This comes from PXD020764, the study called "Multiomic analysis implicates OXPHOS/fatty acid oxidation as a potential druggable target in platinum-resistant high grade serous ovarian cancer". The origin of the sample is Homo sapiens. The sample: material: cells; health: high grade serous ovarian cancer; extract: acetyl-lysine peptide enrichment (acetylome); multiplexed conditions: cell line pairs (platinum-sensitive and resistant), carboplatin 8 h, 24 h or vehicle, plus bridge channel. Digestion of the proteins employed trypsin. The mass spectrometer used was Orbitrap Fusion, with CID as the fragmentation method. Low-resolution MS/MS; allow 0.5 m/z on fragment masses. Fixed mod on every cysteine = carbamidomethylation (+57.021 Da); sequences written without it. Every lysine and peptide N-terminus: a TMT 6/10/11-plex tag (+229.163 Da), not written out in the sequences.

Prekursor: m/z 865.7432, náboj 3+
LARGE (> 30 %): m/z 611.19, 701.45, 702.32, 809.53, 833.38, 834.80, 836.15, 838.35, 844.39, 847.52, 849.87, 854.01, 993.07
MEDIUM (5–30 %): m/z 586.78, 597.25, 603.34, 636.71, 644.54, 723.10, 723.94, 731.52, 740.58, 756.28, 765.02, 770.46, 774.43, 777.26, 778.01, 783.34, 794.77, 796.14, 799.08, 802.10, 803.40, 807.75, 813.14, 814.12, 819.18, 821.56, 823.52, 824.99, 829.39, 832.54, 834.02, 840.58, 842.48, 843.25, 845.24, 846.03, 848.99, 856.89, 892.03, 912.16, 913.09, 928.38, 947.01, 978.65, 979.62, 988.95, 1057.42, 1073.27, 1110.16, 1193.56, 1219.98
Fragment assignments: 611.19 -> y4, 813.14 -> y6, 928.38 -> y7, 597.25 -> y9(2+), 809.53 -> y13(2+), 1110.16 -> y18(2+), 603.34 -> b3, 978.65 -> b6, 586.78 -> b8(2+), 644.54 -> b9(2+), 770.46 -> b11(2+), 834.80 -> b12(2+), 892.03 -> b13(2+), 993.07 -> b15(2+), 1057.42 -> b16(2+), 847.52 -> b5-H2O, 702.32 -> b4 or b10(2+), 740.58 -> y12(2+) or y18(3+), 979.62 -> b6 isotope
Top hit: FLLVYLHGDDHQDSDEFCR
Confidence: 99%
Mods: only the fixed ones
Chemical formula: C112[13C]4H168N29[15N]O36S
Monoisotopic mass: 2594.2063 Da
Share of listed intensity explained: 36%
Bonds covered: 11 of 18
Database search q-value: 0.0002
Species: Homo sapiens
Precursor neutral mass: 2594.208 Da
Residues whose order the peaks leave open: V4-L6, H7-G8, S14-D15, F17-R19